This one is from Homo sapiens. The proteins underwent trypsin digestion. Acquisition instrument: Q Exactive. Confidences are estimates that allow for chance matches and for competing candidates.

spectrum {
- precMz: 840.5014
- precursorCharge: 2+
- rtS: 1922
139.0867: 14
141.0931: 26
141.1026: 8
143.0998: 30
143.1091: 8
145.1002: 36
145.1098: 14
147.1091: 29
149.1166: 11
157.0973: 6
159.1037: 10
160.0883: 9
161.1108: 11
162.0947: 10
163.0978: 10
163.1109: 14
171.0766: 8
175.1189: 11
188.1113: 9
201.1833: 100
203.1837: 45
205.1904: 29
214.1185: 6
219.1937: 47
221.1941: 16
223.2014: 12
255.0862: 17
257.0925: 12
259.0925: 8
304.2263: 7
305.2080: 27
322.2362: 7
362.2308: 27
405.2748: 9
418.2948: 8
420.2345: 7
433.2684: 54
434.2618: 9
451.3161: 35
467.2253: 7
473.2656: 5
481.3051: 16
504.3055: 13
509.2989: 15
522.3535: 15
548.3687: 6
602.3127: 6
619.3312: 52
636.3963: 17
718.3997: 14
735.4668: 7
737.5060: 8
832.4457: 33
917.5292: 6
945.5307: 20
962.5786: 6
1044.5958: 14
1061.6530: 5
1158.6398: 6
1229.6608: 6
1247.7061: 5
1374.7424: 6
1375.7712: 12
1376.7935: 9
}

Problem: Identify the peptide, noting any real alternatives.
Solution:
1. (+304.21)-QADVNLVNAK(+304.21) [99%]

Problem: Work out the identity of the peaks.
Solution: 405.2748 (a1), 433.2684 (b1), 451.3161 (y1), 504.3055 (b2), 522.3535 (y2), 602.3127 (b3-NH3), 619.3312 (b3), 636.3963 (y3), 718.3997 (b4), 735.4668 (y4), 832.4457 (b5), 917.5292 (a6), 945.5307 (b6), 962.5786 (y6), 1044.5958 (b7), 1061.6530 (y7), 1158.6398 (b8), 1229.6608 (b9), 1247.7061 (y9)

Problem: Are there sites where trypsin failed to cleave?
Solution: The peptide contains none.